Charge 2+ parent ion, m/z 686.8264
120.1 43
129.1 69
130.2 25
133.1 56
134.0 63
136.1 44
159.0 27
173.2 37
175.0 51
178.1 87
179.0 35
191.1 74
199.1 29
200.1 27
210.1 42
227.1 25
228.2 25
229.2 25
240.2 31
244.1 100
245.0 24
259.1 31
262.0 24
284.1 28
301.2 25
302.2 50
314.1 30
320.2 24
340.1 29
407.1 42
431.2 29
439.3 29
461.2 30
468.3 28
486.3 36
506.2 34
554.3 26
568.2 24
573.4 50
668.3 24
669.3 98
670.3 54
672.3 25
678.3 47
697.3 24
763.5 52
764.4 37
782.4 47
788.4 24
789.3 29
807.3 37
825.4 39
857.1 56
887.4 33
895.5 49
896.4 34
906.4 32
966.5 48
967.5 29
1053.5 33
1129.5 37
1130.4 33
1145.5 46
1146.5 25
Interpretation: EKIDPLEVEEGD (probable)
Monoisotopic mass: 1371.6406 Da; Precursor mass error: -1.7 ppm; Matched intensity: 14%; Cleavages seen: 5 of 11; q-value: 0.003; From protein: Neural cell adhesion molecule L1-like protein (CHL1, O00533); Location: 136-147; Species: Homo sapiens; Measured neutral mass: 1371.638 Da; Order not shown by the fragments: E1-D4, P5-E7, V8-E9
Matched peaks:
y1: 134.0
y2: 191.1
y3: 320.2
y4-H2O: 431.2
b4-H2O: 468.3
b4: 486.3
b7: 825.4
y8: 887.4
b9: 1053.5

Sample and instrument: Source species: Homo sapiens. The proteins had been digested by trypsin. Acquisition: HCD on Orbitrap Fusion Lumos. Fragment tolerance: 0.5 m/z.